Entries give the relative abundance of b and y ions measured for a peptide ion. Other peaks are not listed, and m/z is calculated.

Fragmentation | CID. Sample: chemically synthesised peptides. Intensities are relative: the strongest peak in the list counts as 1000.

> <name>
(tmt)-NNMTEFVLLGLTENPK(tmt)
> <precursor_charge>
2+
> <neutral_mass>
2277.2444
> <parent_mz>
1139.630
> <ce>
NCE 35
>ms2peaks
344.21:20 [b1+]
376.28:110 [y1+]
458.26:80 [b2+]
473.33:760 [y2+]
587.37:220 [y3+]
589.30:110 [b3+]
607.37:20 [y9++]
656.91:10 [y10++]
690.34:130 [b4+]
716.41:160 [y4+]
730.44:20 [y11++]
817.46:320 [y5+]
819.39:360 [b5+]
845.48:20 [y13++]
930.55:150 [y6+]
966.46:490 [b6+]
987.57:1000 [y7+]
1065.52:960 [b7+]
1100.65:450 [y8+]
1178.61:780 [b8+]
1213.74:500 [y9+]
1291.69:780 [b9+]
1312.80:170 [y10+]
1348.71:280 [b10+]
1459.87:190 [y11+]
1461.80:230 [b11+]
1562.84:70 [b12+]
1588.91:70 [y12+]
1689.96:100 [y13+]
1691.89:90 [b13+]
1805.93:230 [b14+]
1935.05:30 [y15+]
$$$$

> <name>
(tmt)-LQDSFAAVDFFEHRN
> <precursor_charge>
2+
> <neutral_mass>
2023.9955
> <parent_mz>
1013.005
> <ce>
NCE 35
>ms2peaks
343.25:138 [b1+]
426.22:123 [y3+]
471.31:92 [b2+]
555.26:46 [y4+]
567.77:31 [y9++]
586.34:815 [b3+]
603.29:31 [y10++]
673.37:138 [b4+]
676.82:15 [y11++]
702.33:62 [y5+]
720.34:62 [y12++]
777.85:92 [y13++]
820.44:185 [b5+]
841.88:584 [y14++]
849.40:861 [y6+]
868.93:77 [b13++]
891.48:261 [b6+]
946.98:662 [b14++]
962.51:338 [b7+]
964.43:231 [y7+]
1061.58:215 [b8+]
1063.50:92 [y8+]
1134.53:123 [y9+]
1176.61:1000 [b9+]
1205.57:92 [y10+]
1323.68:92 [b10+]
1352.64:62 [y11+]
1439.67:446 [y12+]
1470.75:77 [b11+]
1554.70:46 [y13+]
1599.79:231 [b12+]
1682.76:46 [y14+]
1736.85:46 [b13+]
$$$$

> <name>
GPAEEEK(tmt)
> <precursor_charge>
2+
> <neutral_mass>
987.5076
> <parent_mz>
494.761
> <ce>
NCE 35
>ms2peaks
155.08:90 [b2+]
226.12:180 [b3+]
355.16:420 [b4+]
376.28:850 [y1+]
382.21:110 [y4++]
417.72:270 [y5++]
466.25:400 [y6++]
484.20:440 [b5+]
505.32:970 [y2+]
613.25:150 [b6+]
634.36:1000 [y3+]
763.40:360 [y4+]
834.44:190 [y5+]
$$$$

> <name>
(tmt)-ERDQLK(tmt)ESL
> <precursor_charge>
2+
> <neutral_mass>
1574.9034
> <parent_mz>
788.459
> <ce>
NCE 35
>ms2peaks
359.21:50 [b1+]
473.79:20 [y6++]
515.31:100 [b2+]
531.31:20 [y7++]
609.36:500 [y8++]
614.87:250 [b6++]
630.34:530 [b3+]
679.40:1000 [b7++]
705.43:140 [y4+]
722.91:250 [b8++]
758.40:270 [b4+]
818.52:60 [y5+]
871.48:50 [b5+]
946.58:510 [y6+]
1061.60:190 [y7+]
1217.71:20 [y8+]
$$$$